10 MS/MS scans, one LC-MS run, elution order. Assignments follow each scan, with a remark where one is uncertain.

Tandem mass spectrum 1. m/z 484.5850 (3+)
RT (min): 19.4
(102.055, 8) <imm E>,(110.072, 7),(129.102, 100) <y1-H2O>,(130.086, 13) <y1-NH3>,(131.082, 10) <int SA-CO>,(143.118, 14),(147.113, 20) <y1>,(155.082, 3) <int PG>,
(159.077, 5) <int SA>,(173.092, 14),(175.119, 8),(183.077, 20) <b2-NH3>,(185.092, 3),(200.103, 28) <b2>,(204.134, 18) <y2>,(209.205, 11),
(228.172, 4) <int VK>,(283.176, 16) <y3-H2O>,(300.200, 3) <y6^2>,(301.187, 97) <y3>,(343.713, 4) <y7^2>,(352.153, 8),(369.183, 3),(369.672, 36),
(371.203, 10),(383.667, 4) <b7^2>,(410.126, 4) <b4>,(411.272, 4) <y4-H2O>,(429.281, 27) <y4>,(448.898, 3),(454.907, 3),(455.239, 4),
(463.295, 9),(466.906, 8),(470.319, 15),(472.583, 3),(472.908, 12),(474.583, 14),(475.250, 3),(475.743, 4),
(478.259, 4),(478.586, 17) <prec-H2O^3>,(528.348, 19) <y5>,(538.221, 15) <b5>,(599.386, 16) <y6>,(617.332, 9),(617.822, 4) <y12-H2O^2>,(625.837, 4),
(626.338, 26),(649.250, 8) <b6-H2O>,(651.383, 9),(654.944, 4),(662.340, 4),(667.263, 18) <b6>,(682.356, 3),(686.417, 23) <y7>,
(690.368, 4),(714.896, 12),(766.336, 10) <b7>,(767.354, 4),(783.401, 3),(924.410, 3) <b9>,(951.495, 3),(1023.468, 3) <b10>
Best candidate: AQADKEVSAVKPGK plus an aluminium ion in place of three protons (+23.958 Da), site not determined (confidence 90%)
Measured neutral mass: 1450.733 Da

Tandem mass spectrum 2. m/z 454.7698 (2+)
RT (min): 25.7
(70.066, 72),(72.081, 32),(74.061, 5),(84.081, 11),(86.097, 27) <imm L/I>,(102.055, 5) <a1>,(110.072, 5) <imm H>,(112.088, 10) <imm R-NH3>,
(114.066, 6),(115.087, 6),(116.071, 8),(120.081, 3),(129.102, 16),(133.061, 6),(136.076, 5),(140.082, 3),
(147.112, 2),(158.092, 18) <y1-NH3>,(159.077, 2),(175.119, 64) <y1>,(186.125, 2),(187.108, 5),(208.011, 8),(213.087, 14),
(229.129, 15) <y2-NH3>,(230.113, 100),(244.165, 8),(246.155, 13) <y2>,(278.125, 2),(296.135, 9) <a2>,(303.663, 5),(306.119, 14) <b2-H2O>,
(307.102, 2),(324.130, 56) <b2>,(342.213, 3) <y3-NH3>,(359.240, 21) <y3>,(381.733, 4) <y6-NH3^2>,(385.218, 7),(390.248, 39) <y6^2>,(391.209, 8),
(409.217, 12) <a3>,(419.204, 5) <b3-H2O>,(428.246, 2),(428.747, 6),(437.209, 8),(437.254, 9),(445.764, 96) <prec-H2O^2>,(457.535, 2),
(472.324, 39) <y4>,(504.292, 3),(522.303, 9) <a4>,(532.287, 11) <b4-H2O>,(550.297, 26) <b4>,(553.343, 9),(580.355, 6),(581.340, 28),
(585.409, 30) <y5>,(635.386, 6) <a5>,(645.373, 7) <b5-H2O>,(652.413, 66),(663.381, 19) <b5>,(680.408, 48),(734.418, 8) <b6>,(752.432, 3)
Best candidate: EH(+57.02)ILLAR (confidence 75%)
Measured neutral mass: 907.525 Da

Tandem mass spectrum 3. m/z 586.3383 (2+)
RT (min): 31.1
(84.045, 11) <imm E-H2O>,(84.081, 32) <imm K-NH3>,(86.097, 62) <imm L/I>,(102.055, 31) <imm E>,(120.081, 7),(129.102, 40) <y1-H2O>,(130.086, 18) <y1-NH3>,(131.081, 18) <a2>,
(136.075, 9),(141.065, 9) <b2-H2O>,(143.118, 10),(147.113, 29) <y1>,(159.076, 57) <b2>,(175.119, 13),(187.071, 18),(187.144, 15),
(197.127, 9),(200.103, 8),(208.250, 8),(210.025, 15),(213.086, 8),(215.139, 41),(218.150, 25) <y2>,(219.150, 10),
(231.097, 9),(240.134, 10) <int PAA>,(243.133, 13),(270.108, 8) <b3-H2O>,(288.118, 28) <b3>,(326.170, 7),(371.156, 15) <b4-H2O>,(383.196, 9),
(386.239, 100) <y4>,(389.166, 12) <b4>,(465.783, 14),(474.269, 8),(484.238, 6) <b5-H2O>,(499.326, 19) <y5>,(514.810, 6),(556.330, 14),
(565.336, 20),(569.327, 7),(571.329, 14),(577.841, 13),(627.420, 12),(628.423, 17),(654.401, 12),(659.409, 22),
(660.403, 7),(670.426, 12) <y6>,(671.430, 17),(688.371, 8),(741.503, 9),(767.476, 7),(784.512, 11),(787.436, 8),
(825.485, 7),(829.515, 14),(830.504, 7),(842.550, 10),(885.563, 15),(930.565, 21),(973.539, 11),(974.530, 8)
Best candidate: TGETIK(+43.01)IPAAK (confidence 90%)
Measured neutral mass: 1170.662 Da; Residues the ladder does not order: T1-G2, P8-A9

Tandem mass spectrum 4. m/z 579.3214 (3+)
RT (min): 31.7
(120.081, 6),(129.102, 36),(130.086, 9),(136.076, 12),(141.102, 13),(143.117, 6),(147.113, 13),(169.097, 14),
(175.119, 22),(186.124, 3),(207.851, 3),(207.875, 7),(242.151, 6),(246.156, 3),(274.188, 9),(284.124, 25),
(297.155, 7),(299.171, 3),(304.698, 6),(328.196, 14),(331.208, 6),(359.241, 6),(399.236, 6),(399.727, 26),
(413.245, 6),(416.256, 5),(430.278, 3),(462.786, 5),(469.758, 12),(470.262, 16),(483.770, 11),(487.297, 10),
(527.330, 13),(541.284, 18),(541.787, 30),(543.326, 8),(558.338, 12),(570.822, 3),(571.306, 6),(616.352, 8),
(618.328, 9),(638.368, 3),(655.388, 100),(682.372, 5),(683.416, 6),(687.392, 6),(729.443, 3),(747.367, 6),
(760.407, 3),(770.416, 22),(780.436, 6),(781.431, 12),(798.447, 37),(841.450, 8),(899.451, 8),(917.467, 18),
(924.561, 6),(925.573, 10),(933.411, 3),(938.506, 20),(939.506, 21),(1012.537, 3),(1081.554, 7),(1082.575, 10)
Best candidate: no peptide assigned
Measured neutral mass: 1734.942 Da

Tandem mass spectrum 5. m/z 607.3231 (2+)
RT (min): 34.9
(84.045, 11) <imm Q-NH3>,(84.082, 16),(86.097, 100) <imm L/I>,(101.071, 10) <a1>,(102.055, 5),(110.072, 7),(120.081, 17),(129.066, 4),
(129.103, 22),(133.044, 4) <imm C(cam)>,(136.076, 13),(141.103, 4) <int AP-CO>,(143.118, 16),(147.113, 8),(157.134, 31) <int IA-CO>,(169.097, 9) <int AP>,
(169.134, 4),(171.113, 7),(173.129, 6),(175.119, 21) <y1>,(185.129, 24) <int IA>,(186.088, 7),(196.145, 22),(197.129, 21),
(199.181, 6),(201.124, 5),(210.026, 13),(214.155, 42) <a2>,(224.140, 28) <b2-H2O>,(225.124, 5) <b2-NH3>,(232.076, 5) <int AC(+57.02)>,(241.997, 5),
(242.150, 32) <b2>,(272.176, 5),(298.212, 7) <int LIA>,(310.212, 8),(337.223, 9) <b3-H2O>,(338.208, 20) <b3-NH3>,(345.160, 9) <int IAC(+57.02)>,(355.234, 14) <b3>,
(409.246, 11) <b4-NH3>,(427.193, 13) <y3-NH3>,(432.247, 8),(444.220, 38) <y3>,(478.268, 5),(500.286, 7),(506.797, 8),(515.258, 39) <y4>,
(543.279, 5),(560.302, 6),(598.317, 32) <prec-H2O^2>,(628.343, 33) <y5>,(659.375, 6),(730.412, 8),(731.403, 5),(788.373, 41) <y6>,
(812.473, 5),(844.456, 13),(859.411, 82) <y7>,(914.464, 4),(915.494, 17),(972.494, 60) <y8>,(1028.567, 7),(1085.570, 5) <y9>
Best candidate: QLIAC(+57.02)LAPD(+57.02)R (confidence 75%)
Measured neutral mass: 1212.632 Da

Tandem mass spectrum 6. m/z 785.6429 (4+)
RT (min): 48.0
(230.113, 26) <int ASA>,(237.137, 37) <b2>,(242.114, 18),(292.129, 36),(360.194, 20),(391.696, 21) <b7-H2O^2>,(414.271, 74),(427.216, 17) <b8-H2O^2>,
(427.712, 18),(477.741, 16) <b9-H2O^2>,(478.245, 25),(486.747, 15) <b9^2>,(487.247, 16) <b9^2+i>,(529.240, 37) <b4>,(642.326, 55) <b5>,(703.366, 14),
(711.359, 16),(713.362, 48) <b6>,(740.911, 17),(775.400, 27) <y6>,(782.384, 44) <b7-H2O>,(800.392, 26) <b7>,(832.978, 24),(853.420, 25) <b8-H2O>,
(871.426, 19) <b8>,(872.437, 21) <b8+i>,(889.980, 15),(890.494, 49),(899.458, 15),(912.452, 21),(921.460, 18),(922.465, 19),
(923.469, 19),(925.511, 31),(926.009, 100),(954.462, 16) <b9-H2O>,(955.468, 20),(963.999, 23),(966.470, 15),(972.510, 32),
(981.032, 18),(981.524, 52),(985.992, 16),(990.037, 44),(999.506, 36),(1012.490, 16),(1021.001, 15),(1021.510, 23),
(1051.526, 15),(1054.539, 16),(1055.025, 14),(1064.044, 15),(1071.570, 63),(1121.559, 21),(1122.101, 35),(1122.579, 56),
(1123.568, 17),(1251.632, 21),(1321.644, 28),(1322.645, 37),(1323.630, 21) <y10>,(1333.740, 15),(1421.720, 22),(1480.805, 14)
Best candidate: HVYEIASATQAEFAKVAE(+57.02)AQYEEQNKK (confidence 20%) or HVYEIASATQAEFAKVAEAQYEE(+57.02)QNKK (confidence 10%) or HVYEIASATQAE(+57.02)FAKVAEAQYEEQNKK (confidence 5%)
Measured neutral mass: 3138.542 Da

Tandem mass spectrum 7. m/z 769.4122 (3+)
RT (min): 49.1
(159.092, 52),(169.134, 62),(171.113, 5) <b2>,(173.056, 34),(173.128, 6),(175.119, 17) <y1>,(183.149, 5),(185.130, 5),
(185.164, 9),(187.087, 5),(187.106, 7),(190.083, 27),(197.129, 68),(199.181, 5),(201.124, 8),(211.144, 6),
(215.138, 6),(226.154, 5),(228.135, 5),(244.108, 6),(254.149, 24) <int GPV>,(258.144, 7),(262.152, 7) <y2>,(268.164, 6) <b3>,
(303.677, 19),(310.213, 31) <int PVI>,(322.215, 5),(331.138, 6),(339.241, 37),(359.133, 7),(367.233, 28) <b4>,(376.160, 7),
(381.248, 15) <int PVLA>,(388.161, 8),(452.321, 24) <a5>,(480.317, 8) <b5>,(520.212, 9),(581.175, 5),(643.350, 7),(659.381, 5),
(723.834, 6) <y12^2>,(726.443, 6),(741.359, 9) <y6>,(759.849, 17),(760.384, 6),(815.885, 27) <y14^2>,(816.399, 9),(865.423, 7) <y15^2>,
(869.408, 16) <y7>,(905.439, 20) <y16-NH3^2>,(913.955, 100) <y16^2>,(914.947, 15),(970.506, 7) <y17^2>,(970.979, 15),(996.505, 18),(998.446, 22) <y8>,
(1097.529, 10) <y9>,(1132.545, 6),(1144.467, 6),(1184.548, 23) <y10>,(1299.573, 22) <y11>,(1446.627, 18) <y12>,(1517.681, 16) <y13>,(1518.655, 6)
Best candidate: LGPVIPVLAFDSVEQGEH(+57.02)VSR (confidence 50%) or LGPVIPVLAFDSVEQGE(+57.02)HVSR (confidence 25%)
Measured neutral mass: 2305.215 Da

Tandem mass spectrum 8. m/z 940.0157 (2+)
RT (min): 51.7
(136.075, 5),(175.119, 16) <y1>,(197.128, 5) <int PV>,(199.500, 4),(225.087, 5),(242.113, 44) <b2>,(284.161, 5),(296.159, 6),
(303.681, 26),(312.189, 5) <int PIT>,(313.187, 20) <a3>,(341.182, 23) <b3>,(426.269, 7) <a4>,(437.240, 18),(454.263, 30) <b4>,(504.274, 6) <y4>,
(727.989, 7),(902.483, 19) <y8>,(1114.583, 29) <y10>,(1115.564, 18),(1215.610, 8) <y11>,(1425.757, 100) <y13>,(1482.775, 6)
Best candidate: (+57.02)-SPVLPITPDAIVDETVR (confidence 65%)
Measured neutral mass: 1878.017 Da

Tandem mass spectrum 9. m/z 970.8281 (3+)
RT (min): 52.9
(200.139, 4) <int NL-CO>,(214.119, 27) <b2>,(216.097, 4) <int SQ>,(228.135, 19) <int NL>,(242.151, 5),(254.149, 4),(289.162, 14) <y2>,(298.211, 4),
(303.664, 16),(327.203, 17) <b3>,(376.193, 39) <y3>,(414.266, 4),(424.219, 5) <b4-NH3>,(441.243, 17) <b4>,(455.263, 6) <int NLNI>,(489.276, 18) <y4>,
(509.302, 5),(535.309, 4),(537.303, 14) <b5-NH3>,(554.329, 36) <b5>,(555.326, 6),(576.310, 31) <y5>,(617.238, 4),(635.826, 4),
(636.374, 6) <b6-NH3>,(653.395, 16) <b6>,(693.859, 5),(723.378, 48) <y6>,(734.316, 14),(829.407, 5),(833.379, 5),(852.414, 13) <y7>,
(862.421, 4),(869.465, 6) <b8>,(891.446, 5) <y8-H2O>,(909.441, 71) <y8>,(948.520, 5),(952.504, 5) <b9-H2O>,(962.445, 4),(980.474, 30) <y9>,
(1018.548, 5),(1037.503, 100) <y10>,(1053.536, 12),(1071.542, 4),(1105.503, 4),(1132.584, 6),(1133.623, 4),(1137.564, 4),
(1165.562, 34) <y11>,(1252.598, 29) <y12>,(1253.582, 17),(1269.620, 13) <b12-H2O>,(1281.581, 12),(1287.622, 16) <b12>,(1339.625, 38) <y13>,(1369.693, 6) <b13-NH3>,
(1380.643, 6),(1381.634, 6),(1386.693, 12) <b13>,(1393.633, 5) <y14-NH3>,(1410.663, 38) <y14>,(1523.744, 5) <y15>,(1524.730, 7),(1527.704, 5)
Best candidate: VNLNIVDTTTSEVIASSQGAGEFSLSNR with an M+1 precursor (confidence 99%)
Measured neutral mass: 2909.462 Da (M+1 peak); Residues the ladder does not order: V1-N2, D7-T8, T9-E12, N27-R28

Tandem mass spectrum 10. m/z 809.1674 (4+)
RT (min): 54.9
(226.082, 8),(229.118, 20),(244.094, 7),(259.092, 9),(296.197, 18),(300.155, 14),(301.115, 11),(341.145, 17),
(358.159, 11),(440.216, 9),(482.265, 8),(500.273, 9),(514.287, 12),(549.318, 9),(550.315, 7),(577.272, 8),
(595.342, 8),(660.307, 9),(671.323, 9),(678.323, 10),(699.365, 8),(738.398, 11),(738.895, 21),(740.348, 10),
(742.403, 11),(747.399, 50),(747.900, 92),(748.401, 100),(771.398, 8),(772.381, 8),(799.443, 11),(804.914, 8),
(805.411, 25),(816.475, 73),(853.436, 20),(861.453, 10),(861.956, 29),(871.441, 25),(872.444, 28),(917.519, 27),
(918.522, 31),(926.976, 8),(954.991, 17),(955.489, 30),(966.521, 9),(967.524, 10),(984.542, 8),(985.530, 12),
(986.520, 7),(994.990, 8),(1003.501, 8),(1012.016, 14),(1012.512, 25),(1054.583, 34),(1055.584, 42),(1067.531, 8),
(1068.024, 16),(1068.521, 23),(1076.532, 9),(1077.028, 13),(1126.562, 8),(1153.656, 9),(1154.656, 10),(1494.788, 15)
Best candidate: no reliable match
Measured neutral mass: 3232.640 Da

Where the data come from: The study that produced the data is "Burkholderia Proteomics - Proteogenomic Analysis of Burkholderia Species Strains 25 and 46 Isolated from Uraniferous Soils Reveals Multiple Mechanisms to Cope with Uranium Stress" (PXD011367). Sample: Burkholderia sp. H5.7(2011). The sample: strain: SRS-46; genome: SAMN08567954; material: cells; treatment: uranyl nitrate; dose: 1000 µM uranium; time: 1 day; medium: 4 M medium with 0.04% yeast extract. Proteins were cut into peptides with trypsin. The peptides were measured on Q Exactive.